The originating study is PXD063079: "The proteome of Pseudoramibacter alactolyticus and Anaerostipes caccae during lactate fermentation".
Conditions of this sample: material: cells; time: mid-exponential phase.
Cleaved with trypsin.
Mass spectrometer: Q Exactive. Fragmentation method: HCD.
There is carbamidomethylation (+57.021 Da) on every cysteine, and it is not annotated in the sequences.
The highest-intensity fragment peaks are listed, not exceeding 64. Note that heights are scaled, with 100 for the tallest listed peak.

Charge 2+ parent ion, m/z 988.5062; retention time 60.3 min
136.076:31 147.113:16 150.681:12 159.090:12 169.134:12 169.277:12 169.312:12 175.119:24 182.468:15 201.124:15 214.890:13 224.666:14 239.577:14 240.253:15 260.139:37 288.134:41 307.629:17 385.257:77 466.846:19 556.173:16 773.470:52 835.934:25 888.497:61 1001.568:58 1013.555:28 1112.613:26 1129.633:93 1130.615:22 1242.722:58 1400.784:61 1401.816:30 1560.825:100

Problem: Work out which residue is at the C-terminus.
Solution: It is arginine (R).

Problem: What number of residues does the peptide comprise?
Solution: A total of 16 residues.

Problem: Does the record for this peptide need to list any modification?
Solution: No, nothing to report.

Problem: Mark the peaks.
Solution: 175.12 is y(1) +R | 385.26 is y(3) +PL | 773.47 is y(6) +FQL | 888.50 is y(7) +D | 1001.57 is y(8) +L | 1129.63 is y(9) +Q | 1242.72 is y(10) +I | 1400.78 is y(12) +GT | 1560.83 is y(13) +C | 288.13 is b(2) +TW | 1112.61 is y(9)-NH3 | 835.93 is y(14)-H2O++ | 260.14 is a(2) | 159.09 is W immonium

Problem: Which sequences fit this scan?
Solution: TWQCGTIQLDFQLPLR
Posterior probability: 0.99

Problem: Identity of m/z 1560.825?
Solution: You are looking at y(13) at m/z 1560.825, which corresponds to the last 13 residues (CGTIQLDFQLPLR), charge 1+.